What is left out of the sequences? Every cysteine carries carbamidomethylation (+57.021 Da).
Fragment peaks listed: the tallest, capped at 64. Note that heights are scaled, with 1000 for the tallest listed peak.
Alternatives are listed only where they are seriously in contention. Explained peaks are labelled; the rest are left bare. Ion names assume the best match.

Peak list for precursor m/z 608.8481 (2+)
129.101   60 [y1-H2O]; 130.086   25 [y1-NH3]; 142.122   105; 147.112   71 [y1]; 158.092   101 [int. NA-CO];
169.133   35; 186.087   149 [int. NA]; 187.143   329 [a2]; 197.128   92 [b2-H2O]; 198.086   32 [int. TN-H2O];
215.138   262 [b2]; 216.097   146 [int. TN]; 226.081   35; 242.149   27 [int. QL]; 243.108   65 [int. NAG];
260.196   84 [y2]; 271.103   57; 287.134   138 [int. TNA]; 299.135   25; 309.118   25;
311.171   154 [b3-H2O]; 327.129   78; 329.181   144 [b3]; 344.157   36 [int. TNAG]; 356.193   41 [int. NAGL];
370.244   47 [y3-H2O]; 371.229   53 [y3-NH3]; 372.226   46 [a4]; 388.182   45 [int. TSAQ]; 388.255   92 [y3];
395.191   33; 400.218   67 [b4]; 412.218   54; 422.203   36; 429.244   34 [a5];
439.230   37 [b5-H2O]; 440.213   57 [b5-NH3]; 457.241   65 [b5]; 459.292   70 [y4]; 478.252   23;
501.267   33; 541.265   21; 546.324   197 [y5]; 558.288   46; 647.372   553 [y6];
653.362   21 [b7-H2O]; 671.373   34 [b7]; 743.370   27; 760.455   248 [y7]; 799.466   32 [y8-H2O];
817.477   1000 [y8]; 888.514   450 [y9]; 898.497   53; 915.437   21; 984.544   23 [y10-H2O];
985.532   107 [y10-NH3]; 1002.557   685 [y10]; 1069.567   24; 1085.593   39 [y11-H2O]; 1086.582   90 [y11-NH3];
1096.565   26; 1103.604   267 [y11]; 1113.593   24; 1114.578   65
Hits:
1. ITNAGLTSAQLK (confidence 0.99)
Modified residues: none
Explained intensity: 88%
Order not shown by the fragments: none

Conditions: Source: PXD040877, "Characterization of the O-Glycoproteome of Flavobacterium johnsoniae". In terms of species, the sample is from Flavobacterium johnsoniae UW101. Recorded for this sample: strain: UW101; extract: SDS-PAGE gel bands, trypsin digest. The proteins underwent trypsin digestion. The data come from Orbitrap Fusion Lumos.